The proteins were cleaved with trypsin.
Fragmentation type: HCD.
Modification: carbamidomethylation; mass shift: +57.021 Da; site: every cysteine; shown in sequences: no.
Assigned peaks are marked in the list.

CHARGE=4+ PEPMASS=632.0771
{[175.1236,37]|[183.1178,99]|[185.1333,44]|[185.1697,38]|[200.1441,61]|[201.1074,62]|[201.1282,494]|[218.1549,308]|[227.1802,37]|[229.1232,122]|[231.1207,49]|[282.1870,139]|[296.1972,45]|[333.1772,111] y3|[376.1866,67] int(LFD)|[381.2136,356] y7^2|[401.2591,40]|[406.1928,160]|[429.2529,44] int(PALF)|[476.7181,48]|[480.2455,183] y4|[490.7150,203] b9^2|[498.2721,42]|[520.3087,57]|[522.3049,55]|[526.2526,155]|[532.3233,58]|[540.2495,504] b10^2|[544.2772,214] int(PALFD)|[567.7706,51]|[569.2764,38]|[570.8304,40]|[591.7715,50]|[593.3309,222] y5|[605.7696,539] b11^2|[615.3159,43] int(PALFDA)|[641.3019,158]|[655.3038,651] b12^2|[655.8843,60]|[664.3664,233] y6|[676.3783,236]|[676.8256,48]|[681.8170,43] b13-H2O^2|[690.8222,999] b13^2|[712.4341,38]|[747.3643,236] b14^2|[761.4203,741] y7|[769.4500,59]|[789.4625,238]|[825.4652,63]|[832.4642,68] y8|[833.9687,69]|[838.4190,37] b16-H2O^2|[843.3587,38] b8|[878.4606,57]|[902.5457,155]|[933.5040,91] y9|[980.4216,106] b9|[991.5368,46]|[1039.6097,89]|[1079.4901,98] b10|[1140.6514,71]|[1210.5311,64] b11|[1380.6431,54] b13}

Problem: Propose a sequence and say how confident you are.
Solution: GDLSGHFEHVMVALVTAPALFDAK (prob. 99%)

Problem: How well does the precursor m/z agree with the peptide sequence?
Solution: The calculated value is m/z 632.0769, and the resulting error is +0.3 ppm.

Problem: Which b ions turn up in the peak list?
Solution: b8, b9, b10, b11, b12, b13 and b14.

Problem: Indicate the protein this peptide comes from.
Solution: Annexin A3 (Anxa3, O35639), residues 74 to 97.